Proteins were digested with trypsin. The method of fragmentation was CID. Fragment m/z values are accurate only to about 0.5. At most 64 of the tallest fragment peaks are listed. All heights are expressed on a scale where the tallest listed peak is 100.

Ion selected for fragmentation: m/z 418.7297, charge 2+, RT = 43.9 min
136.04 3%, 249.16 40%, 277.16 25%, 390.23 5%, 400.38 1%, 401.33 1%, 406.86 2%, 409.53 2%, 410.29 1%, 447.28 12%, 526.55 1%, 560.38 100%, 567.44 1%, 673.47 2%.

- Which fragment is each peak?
  560.38 → y5
277.16 → b2 +YI
249.16 → a2
447.28 → y4 or b4

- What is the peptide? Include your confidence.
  {"YILGQDK": 0.99}

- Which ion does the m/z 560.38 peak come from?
  The signal at m/z 560.38 is annotated y5: the last 5 residues (LGQDK), charge 1+.

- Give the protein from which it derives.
  Uncharacterized protein (NWMN_0347, A0A0H3K6W6), residues 200 to 206.

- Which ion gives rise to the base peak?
  The annotation at m/z 560.38 is y5, which stands for the last 5 residues (LGQDK), charge 1+.